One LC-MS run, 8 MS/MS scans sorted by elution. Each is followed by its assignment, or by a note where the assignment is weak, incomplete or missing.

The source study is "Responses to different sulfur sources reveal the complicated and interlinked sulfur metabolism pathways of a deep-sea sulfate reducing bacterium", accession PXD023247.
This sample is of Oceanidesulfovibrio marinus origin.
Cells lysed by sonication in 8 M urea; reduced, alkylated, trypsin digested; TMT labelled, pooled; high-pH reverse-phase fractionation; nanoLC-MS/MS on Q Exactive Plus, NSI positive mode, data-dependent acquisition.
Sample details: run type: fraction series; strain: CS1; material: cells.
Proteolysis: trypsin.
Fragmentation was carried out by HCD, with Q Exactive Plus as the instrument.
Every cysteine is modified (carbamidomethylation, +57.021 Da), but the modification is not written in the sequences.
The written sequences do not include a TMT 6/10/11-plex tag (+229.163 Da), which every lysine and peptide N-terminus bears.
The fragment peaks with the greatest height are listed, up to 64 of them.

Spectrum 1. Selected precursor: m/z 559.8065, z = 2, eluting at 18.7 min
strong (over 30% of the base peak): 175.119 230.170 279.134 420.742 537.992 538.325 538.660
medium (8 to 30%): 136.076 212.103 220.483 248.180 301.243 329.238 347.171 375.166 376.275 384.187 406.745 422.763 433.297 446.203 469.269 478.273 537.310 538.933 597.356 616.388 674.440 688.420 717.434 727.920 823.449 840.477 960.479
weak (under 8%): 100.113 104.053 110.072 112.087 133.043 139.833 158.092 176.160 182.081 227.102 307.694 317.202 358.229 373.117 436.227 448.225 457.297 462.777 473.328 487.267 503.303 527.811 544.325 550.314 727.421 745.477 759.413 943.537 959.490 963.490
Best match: unidentified

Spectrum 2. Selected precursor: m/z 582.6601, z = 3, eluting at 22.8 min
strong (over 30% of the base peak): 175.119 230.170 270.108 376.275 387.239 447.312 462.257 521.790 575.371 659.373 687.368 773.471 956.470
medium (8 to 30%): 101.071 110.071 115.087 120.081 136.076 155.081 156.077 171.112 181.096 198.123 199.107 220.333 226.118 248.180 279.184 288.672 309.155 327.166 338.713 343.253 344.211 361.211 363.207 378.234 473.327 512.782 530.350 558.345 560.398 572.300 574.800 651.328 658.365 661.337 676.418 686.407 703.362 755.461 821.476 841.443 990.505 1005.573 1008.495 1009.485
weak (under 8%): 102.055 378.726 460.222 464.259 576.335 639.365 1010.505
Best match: no reliable match

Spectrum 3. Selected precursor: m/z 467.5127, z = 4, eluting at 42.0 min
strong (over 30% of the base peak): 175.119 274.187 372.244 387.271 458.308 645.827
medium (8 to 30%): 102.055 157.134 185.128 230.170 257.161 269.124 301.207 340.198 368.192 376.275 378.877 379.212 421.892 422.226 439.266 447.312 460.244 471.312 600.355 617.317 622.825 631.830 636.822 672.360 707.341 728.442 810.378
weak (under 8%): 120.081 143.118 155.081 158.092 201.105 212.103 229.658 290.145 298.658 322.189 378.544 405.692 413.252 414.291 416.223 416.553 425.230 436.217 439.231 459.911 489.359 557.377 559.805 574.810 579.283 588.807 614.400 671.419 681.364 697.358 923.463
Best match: no peptide assigned

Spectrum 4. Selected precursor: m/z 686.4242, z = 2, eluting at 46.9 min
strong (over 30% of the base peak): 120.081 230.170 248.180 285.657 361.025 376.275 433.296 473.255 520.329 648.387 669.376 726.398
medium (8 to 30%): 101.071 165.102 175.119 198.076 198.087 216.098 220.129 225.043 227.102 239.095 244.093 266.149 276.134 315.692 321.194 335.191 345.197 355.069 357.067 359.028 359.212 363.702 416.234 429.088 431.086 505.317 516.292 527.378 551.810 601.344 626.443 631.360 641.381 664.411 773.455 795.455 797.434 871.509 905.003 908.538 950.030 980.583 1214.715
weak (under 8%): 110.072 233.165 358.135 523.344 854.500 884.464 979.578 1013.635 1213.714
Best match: ELTSLPLTLR
Probability correct: 30%
Runners-up: something else, 70%
Matched peaks:
ion	m/z
y1+	175.119
whole tag	230.170
b1+	359.212
b5+	773.455
y9+	1013.635

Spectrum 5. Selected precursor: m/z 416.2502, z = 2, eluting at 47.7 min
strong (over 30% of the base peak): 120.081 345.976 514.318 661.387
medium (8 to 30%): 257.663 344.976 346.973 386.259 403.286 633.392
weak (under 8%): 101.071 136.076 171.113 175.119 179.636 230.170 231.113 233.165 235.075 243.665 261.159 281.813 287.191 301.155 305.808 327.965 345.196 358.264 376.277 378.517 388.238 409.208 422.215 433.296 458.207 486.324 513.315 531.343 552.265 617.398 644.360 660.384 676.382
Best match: unidentified

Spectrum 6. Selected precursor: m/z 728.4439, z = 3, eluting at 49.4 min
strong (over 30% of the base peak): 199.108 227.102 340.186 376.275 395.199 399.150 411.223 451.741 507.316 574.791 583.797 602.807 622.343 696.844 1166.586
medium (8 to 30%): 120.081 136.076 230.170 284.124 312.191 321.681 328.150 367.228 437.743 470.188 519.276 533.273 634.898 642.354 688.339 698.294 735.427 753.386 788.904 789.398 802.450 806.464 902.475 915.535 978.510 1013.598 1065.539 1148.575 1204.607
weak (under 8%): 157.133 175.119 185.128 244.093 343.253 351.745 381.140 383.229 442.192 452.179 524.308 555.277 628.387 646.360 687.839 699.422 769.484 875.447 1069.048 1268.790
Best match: LSTDVGIPAGLVELGKR
Probability correct: 45%
Runners-up: something else, 55%
Matched peaks:
ion	m/z
y1+	175.119
whole tag	230.170
b1+	343.253
y4++	351.745
y10++	634.898
b4+	646.360
y13++	769.484
b6+	802.450
b7+	915.535
y10+	1268.790

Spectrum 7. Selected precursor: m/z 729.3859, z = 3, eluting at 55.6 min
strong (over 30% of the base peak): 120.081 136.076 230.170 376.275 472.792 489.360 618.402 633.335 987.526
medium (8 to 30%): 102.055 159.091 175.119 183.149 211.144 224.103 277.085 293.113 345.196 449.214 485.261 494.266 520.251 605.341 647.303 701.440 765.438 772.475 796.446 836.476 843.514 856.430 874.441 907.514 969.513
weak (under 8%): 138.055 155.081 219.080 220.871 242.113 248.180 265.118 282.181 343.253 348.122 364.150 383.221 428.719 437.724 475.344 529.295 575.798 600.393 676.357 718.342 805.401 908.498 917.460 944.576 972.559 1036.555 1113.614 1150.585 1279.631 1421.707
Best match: unknown

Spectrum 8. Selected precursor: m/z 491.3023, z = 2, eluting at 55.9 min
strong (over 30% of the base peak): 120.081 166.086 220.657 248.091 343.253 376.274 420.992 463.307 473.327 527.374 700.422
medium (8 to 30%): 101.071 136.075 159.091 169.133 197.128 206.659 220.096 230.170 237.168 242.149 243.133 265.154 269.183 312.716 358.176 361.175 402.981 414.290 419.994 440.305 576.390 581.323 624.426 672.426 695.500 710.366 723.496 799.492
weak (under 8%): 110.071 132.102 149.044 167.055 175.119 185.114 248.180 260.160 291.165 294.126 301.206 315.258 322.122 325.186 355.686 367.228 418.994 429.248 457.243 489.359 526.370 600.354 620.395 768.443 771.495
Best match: unassigned